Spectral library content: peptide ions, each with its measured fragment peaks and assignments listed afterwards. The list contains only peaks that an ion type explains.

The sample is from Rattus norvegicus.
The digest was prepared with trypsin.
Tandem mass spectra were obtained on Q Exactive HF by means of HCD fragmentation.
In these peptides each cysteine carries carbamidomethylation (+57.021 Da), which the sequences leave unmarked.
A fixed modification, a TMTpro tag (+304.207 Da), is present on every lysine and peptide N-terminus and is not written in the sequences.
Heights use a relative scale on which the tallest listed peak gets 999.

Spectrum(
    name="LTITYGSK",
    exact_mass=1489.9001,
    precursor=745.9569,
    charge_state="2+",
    mz=[136.076, 305.214, 390.303, 418.298, 451.320, 491.351, 501.335, 519.346, 538.352, 595.373, 604.435, 614.419, 632.430, 715.467, 733.478, 758.437, 859.484, 878.530, 896.540, 953.564, 972.569, 1073.615],
    RelativeIntensity=[113, 811, 577, 999, 402, 74, 212, 855, 233, 523, 193, 156, 357, 189, 317, 318, 334, 93, 62, 64, 94, 111],
    ion=["imm. Y", "tag ion", "a1+", "b1+", "y1+", "a2+", "b2-H2O+", "b2+", "y2+", "y3+", "a3+", "b3-H2O+", "b3+", "b4-H2O+", "b4+", "y4+", "y5+", "b5-H2O+", "b5+", "b6+", "y6+", "y7+"]
)
Confidence: confident, 99%

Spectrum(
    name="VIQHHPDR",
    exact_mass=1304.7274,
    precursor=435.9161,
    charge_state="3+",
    mz=[157.109, 158.093, 175.119, 273.119, 290.146, 305.214, 370.172, 376.288, 387.199, 404.283, 517.367, 524.258, 645.425],
    RelativeIntensity=[60, 217, 999, 61, 54, 428, 36, 76, 237, 196, 81, 64, 60],
    ion=["y1-H2O+", "y1-NH3+", "y1+", "y2-NH3+", "y2+", "tag ion", "y3-NH3+", "a1+", "y3+", "b1+", "b2+", "y4+", "b3+"]
)
Confidence: confident, 99%

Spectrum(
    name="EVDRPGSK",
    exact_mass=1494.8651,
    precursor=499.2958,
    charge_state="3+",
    mz=[305.214, 402.730, 406.262, 424.767, 434.257, 451.320, 533.324, 538.352, 595.373, 648.353, 692.430, 787.427],
    RelativeIntensity=[961, 286, 294, 586, 999, 616, 269, 316, 585, 552, 724, 260],
    ion=["tag ion", "b4++", "a1+", "y5++", "b1+", "y1+", "b2+", "y2+", "y3+", "b3+", "y4+", "b4-NH3+"]
)
Confidence: confident, 99%

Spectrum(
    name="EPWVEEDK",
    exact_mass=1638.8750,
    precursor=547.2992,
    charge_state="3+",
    mz=[159.092, 201.123, 229.118, 256.144, 283.677, 284.139, 305.214, 406.262, 434.257, 451.320, 531.310, 566.347, 677.379, 689.394, 695.389, 717.389, 788.462, 806.421, 816.458, 824.432],
    RelativeIntensity=[277, 59, 52, 52, 24, 106, 278, 165, 999, 440, 256, 248, 41, 268, 103, 375, 22, 26, 36, 74],
    ion=["imm. W", "internal-VE-CO", "internal-VE", "internal-PW-CO", "y2++", "internal-PW", "tag ion", "a1+", "b1+", "y1+", "b2+", "y2+", "y3-H2O+", "a3+", "y3+", "b3+", "a4+", "y4-H2O+", "b4+", "y4+"]
)
Confidence: confident, 99%

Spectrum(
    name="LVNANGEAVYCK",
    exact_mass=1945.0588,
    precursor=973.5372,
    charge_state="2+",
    mz=[136.076, 186.087, 258.108, 301.114, 305.214, 372.151, 390.303, 418.298, 451.320, 489.372, 517.367, 603.415, 611.351, 631.410, 674.452, 702.447, 774.414, 788.496, 816.490, 873.474, 873.516, 944.519, 985.526, 1002.554, 1045.593, 1056.565, 1073.593, 1130.584, 1144.666, 1155.632, 1172.660, 1244.628, 1315.666, 1335.722],
    RelativeIntensity=[34, 28, 30, 23, 501, 36, 494, 999, 298, 85, 395, 55, 326, 359, 59, 183, 371, 26, 130, 87, 32, 103, 31, 197, 20, 42, 184, 63, 21, 27, 94, 28, 24, 21],
    ion=["imm. Y", "internal-NA", "internal-GEA", "internal-NGE", "tag ion", "internal-ANGE", "a1+", "b1+", "y1+", "a2+", "b2+", "a3+", "y2+", "b3+", "a4+", "b4+", "y3+", "a5+", "b5+", "y4+", "b6+", "y5+", "b7-NH3+", "b7+", "a8+", "b8-NH3+", "b8+", "y7+", "a9+", "b9-NH3+", "b9+", "y8+", "y9+", "b10+"]
)
Confidence: confident, 99%

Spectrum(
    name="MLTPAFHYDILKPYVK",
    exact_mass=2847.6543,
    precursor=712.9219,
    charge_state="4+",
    mz=[120.081, 136.076, 169.097, 257.140, 261.123, 273.135, 285.134, 301.129, 305.214, 416.156, 436.255, 451.320, 546.394, 549.339, 550.389, 551.805, 632.376, 650.387, 690.851, 774.504, 790.481, 810.505, 818.477, 965.544],
    RelativeIntensity=[790, 391, 91, 71, 82, 70, 109, 95, 549, 121, 287, 999, 72, 337, 249, 94, 166, 595, 239, 81, 85, 529, 442, 298],
    ion=["imm. F", "imm. Y", "internal-PA", "internal-FH-CO", "internal-PY", "internal-HY-CO", "internal-FH", "internal-HY", "tag ion", "internal-HYD", "b1+", "y1+", "internal-LK", "b2+", "y2+", "b7++", "b3-H2O+", "b3+", "b9++", "internal-DILK", "a5+", "y4+", "b5+", "b6+"]
)
Confidence: confident, 99%